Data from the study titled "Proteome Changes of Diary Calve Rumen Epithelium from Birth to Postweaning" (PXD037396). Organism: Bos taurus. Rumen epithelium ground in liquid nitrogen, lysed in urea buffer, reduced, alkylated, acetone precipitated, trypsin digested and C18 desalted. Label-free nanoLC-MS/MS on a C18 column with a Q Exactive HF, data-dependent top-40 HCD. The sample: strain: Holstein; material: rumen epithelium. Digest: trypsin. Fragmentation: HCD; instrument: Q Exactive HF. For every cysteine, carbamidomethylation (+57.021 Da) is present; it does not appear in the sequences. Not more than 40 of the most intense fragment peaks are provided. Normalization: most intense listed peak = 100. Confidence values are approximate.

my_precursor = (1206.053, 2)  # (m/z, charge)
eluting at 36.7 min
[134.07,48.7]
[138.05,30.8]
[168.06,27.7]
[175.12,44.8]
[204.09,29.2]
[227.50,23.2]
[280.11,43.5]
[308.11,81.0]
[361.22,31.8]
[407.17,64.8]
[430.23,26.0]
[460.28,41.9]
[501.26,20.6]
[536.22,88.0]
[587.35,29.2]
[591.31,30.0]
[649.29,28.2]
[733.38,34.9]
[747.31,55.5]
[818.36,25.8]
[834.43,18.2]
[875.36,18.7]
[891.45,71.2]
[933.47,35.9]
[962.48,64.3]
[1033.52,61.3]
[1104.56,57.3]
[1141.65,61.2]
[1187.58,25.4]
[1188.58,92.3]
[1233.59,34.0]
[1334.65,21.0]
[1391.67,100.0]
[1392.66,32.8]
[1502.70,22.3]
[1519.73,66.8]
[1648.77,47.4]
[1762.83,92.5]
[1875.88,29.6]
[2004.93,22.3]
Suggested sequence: CFVEINEQGTEAAAGTGSEVSVR (very strong, 99%)
Calculated mass: 2410.1071 Da | Explained intensity: 67% | Cleavages seen: 18 of 22 | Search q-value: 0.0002 | Protein's organism: Bos taurus | Order not shown by the fragments: C1-F2, G17-E19, S21-V22
Interpreted peaks:
1391.67	y15
1762.83	y18
536.22	b4
308.11	b2
891.45	y9
1519.73	y16
407.17	b3
962.48	y10
1033.52	y11
1104.56	y12
1648.77	y17
175.12	y1
280.11	a2
460.28	y4
733.38	y7
1233.59	y13
361.22	y3
1875.88	y19
649.29	b5
1502.70	y16-17
2004.93	y20
1334.65	y14
875.36	b7-17
834.43	y8